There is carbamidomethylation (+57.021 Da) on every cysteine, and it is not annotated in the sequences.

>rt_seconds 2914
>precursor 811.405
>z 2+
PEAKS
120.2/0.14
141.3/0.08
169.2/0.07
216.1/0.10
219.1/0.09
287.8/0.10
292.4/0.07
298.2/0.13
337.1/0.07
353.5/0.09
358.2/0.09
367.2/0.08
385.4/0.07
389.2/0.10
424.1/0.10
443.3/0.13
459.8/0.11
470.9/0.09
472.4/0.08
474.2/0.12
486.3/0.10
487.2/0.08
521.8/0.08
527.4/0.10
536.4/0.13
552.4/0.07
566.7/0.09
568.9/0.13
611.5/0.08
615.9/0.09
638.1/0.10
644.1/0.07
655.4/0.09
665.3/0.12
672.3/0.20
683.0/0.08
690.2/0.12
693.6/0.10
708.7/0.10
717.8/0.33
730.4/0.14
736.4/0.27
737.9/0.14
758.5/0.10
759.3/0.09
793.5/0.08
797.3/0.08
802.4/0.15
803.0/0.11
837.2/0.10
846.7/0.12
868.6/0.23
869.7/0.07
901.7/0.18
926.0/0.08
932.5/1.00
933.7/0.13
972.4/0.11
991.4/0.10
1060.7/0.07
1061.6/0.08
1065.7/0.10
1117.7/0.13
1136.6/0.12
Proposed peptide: FATNAGQPVAELM(ox)TR
Probability correct: 99%
Chemical formula: C69H112N20O23S | Monoisotopic mass: 1620.7930 Da | Cleavages seen: 8 of 14 | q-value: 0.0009 | Protein match: Inosine-5'-monophosphate dehydrogenase (guaB, A0A1S1P243) | Protein positions: 150-164 | Protein's organism: Methylorubrum extorquens | Order taken from the database: T3-A5, P8-V9, L12-R15
Matched peaks: 219.1 = b2, 292.4 = a3, 536.4 = y4, 665.3 = y5, 672.3 = b7-H2O, 690.2 = b7, 736.4 = y6, 737.9 = y14^2, 802.4 = parent-H2O^2, 868.6 = b9-H2O, 869.7 = b9-H2O+i, 932.5 = y8, 933.7 = y8+i, 1060.7 = y9, 1117.7 = y10

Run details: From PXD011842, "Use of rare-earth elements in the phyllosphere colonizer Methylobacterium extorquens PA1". organism=Methylorubrum extorquens PA1. Sample conditions: strain: PA1; material: bacterial cells. The protein sample was treated with trypsin for digestion. Instrument: Orbitrap Fusion (fragmentation by HCD). Low-resolution MS/MS; allow 0.5 m/z on fragment masses.